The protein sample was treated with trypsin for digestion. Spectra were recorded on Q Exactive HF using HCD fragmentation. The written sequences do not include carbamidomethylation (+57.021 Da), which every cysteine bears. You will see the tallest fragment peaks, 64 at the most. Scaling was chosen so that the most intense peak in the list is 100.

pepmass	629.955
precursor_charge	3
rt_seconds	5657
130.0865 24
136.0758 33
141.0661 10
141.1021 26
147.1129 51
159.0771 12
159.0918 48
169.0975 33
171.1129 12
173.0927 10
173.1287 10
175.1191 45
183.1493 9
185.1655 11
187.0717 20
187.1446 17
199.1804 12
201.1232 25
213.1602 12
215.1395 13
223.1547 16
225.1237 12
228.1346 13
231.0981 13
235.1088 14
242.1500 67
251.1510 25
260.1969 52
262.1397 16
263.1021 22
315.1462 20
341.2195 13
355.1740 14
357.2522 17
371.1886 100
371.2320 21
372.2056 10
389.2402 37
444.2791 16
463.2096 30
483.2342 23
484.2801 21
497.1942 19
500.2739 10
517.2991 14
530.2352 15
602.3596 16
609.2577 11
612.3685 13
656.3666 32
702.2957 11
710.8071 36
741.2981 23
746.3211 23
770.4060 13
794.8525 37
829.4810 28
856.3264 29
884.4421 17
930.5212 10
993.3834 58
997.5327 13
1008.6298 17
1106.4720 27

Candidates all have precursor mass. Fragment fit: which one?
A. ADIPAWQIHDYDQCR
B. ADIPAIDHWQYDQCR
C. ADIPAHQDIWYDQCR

Select A (ADIPAWQIHDYDQCR). b and y ions that find a matching peak: 11 for A, 7 for B and 7 for C.

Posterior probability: 99%
Fragment assignments: imm Y at 136.0758, a2 at 159.0771, imm W at 159.0918, y1 at 175.1191, b2 at 187.0717, internal-PAW at 355.1740, y3 at 463.2096, internal-PAWQ at 483.2342, y7^2+ at 497.1942, y12^3+ at 530.2352, y9-17^2+ at 609.2577, y10-17^2+ at 702.2957, y10^2+ at 710.8071, y5 at 741.2981, y11^2+ at 746.3211, y12^2+ at 794.8525, y6 at 856.3264, y7 at 993.3834, y8 at 1106.4720
Probable second peptide in the scan: FDLNNPDSPIK (2+, m/z 630.32): y1 at 147.1129, y2 at 260.1969, b2 at 263.1021, y3 at 357.2522, y4 at 444.2791, y6 at 656.3666, y7 at 770.4060, y8 at 884.4421, y9 at 997.5327